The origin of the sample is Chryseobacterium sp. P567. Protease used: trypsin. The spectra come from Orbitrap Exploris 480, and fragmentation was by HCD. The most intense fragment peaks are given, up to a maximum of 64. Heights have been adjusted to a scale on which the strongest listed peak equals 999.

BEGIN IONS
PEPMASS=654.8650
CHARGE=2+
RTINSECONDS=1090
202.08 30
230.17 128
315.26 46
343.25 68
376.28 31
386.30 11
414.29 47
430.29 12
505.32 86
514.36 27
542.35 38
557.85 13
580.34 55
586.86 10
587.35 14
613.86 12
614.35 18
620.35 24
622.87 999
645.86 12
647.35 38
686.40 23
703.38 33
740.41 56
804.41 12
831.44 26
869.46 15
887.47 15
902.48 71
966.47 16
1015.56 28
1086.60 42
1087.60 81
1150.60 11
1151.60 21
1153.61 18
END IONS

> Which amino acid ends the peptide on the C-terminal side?
Lysine, i.e. K.

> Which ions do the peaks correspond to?
- y1 +K[TMT6plex], 376.28
- y2 +E, 505.32
- y3 +D, 620.35
- y6 +AQM[Oxidation], 966.47
- b1 +[TMT6plex]-L, 343.25
- b2 +A, 414.29
- b3 +Q, 542.35
- b5 +M[Oxidation]D, 804.41
- y4-CH4SO, 703.38
- y5-CH4SO, 831.44
- y6-CH4SO, 902.48
- b5-CH4SO, 740.41
- b6-CH4SO, 869.46
- a1, 315.26
- a2, 386.30
- a3, 514.36
- precursor-CH4SO²⁺, 622.87
- precursor-H2O²⁺, 645.86
- whole tag, 230.17

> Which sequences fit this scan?
1. [TMT6plex]-LAQM[Oxidation]DEK[TMT6plex] (near certain, 99%)

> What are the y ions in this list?
y1, y2, y3 and y6.

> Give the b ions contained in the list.
b1, b2, b3 and b5.